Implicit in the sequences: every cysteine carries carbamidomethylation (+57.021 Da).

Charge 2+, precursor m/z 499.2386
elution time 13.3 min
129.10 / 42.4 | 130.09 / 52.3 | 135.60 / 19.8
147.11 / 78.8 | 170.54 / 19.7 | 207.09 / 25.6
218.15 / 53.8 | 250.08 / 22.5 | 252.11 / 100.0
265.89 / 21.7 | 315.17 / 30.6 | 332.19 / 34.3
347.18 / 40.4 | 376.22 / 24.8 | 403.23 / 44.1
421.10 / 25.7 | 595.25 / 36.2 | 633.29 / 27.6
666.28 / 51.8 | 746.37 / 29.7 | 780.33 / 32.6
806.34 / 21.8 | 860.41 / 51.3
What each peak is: y1-H2O (129.10), y1-NH3 (130.09), y1 (147.11), y2 (218.15), b2 (252.11), y3-NH3 (315.17), y3 (332.19), b3-H2O (347.18), y4 (403.23), b5 (595.25), y6 (633.29), b6 (666.28), y7 (746.37), b7 (780.33), y8 (860.41)
Proposed sequence: HNLDDANAK 99%
Mass error: +0.2 ppm; Backbone bonds with an ion: 7 of 8; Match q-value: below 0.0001; Protein: Protein lava lamp-like (LOC113508037, A0A7E5X0V2); Organism: Trichoplusia ni; Neutral mass: 996.463 Da; Stretches of unproven order: none

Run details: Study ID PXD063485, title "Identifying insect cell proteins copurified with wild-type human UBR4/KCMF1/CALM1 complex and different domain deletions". The sample material stems from Trichoplusia ni. Proteolysis: trypsin. MS/MS on Orbitrap Exploris 480, fragmentation by HCD.